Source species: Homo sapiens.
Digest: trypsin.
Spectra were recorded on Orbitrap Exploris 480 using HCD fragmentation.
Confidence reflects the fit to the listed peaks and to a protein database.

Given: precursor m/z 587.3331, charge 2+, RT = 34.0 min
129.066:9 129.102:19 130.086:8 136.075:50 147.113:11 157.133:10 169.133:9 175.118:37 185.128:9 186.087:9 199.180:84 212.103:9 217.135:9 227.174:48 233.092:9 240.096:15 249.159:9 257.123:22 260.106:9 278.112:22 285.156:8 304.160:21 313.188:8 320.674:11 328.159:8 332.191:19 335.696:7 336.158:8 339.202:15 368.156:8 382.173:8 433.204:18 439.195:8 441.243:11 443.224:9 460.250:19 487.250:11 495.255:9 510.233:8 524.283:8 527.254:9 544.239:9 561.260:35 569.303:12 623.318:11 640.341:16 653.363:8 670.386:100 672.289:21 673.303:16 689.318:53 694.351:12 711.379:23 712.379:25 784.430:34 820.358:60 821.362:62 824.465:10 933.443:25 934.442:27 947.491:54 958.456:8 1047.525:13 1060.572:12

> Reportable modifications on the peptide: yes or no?
No modification to report.

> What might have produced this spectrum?
- ILYNPLQGQK [firm, 99%]

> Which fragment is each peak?
129.102,y1-H2O
130.086,y1-NH3
136.075,imm Y
147.113,y1
199.180,a2
227.174,b2
332.191,y3
335.696,y6++
339.202,PLQ internal
443.224,y4-NH3
460.250,y4
487.250,b4-NH3
524.283,PLQGQ internal
653.363,y6-NH3
670.386,y6
784.430,y7
824.465,b7-H2O
947.491,y8
1060.572,y9
Likely interfering peptide: LAQQQAALLMQQEER [z=3] - y1 175.118, b2 185.128, y2 304.160, b3 313.188, y3 433.204, b4 441.243, y4 561.260, b5 569.303, b6 640.341, y5 689.318, b7 711.379, y6 820.358, y7 933.443